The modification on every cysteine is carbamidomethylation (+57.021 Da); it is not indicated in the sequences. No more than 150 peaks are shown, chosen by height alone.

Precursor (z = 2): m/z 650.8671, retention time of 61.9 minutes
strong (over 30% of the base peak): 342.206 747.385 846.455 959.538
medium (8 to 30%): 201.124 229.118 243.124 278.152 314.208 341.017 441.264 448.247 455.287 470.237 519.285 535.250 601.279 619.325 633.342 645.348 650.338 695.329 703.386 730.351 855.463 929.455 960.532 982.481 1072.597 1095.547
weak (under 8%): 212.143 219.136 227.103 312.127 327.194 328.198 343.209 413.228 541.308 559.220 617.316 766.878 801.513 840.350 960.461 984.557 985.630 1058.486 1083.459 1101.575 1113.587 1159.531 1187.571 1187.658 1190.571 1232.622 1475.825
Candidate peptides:
- LDILVNNAGLMK, almost certain, 99%
PTMs: none; Calculated monoisotopic mass: 1299.7221 Da; Error: -1.9 ppm; Cleavages seen: 7 of 11; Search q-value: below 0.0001; Observed mass: 1299.720 Da; Order taken from the database: N7-L10, M11-K12
Marked peaks:
y2 278.152
y6 633.342
y7 747.385
y8 846.455
y9 959.538
y10 1072.597
y11 1187.658
b2 229.118
b3 342.206
b4 455.287
y7-NH3 730.351
a2 201.124
a3 314.208
b3 M+1 343.209

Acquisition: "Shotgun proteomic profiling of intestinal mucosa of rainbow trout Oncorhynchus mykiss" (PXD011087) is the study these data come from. Organism of origin: Oncorhynchus mykiss. Sample conditions: material: posterior intestinal mucosa; treatment: Yersinia ruckeri biotype 2 (A7959-11) bath exposure; time: 3 days post exposure; extract: FASP tryptic digest. Protein cleavage by trypsin. Analysis was carried out on TripleTOF 5600.